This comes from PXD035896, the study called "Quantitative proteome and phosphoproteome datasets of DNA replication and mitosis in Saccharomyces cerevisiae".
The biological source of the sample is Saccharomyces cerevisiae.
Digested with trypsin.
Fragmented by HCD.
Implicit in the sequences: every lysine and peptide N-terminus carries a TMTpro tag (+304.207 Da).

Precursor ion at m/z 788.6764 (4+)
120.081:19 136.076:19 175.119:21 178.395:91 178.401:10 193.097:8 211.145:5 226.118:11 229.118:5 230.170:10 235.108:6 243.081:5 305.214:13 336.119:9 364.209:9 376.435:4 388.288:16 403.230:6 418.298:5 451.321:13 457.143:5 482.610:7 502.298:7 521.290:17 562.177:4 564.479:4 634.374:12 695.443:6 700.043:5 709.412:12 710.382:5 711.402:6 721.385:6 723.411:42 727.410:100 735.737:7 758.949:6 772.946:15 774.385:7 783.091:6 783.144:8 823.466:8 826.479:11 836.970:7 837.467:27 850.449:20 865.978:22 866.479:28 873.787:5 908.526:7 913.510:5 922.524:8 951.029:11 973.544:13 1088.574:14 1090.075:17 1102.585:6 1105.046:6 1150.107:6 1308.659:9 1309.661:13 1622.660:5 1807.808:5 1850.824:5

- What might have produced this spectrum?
  1. TDITDYKVEGIGYDFVPQVLDR: 99%

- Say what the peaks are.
    175.119 y1
  403.230 y3
  502.298 y4
  727.410 y6
  364.209 y6++
  826.479 y7
  973.544 y8
  1088.574 y9
  1308.659 y11
  521.290 b2
  634.374 b3
  850.449 b5
  723.411 b7++
  772.946 b8++
  837.467 b9++
  865.978 b10++
  922.524 b11++
  951.029 b12++
  1090.075 b14++
  710.382 y6-NH3
  913.510 b11-H2O++
  226.118 internal PQ
  229.118 internal DI
  336.119 internal GYD
  695.443 internal YKV
  711.402 internal DYK
  120.081 immonium F
  136.076 immonium Y
  305.214 whole tag
  866.479 b10++ iso1
  1309.661 y11 iso1

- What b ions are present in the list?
  b2, b3, b5, b7, b8, b9, b10, b11, b12 and b14.

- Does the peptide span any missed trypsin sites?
  1 missed: after K7.

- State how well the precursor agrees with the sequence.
  The computed m/z is 788.6756; the error is therefore +1.0 ppm.

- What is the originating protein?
  Cystathionine beta-synthase (CYS4, P32582), residues 236 to 257.